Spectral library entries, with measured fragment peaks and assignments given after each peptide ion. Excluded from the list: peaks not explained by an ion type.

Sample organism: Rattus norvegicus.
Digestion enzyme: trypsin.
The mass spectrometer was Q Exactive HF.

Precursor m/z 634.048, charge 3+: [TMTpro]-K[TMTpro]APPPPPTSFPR
120.081 8 immonium F
175.119 7 y1
255.145 7 y2-NH3
305.215 14 cleaved tag
704.373 14 y6
709.522 11 a1
737.517 33 b1
780.559 17 a2
784.400 6 y7-NH3
801.425 42 y7
808.554 57 b2
881.452 9 y8-NH3
898.478 61 y8
905.606 24 b3
978.504 7 y9-NH3
995.531 52 y9
1075.560 6 y10-NH3
1092.584 100 y10
1163.621 34 y11
Posterior probability: 0.99

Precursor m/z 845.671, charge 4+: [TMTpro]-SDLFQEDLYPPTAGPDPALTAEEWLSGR
120.081 43 immonium F
136.076 26 immonium Y
159.092 11 immonium W
232.140 9 y2
276.134 9 int. FQ
319.172 19 y3
367.197 9 int. PPTA
373.135 17 int. QED
432.256 15 y4
507.273 20 b2
539.246 8 int. PTAGPD
618.336 27 y5
620.357 83 b3
747.378 26 y6
767.425 97 b4
876.420 42 y7
895.484 34 b5
947.458 38 y8
1024.526 20 b6
1048.505 55 y9
1139.553 96 b7
1161.589 20 y10
1232.626 9 y11
1252.638 46 b8
1311.668 10 y12-H2O
1329.680 83 y12
1387.707 8 a9
1415.701 29 b9
1541.759 12 y14
1598.781 11 y15
1669.818 8 y16
1867.918 14 y18
1946.959 12 y19-H2O
1964.970 100 y19
Posterior probability: 0.99

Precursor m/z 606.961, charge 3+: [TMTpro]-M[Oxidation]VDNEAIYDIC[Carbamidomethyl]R
136.076 69 immonium Y
175.119 47 y1
244.093 13 int. NE
305.215 31 cleaved tag
318.123 23 y2-NH3
448.232 80 y3
452.249 100 b1
551.318 45 b2
563.260 58 y4
602.347 32 b3-CH4SO
666.344 61 b3
716.390 23 b4-CH4SO
726.325 60 y5
780.387 53 b4
839.408 25 y6
845.432 44 b5-CH4SO
910.440 23 y7
Posterior probability: 0.99

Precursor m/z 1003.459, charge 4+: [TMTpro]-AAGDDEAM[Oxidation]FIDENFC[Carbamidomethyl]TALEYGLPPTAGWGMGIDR
120.081 10 immonium F
136.076 6 immonium Y
175.119 5 y1
245.077 3 int. DE
376.251 3 b1
447.289 3 b2
619.337 5 b4
648.313 4 y6
734.363 11 b5
834.398 3 y7
863.406 21 b6
891.413 4 y8
916.432 3 b7-H2O
934.443 30 b7
962.451 5 y9
1063.468 2 b8-H2O
1063.500 4 y10
1081.480 31 b8
1160.551 17 y11
1228.548 11 b9
1239.584 6 y12-H2O
1257.604 100 y12
1341.630 13 b10
1410.674 5 y14-NH3
1427.710 6 y14
1585.700 2 b12
1590.772 3 y15
1782.818 4 b14-CH4SO
1846.811 13 b14
Posterior probability: 0.99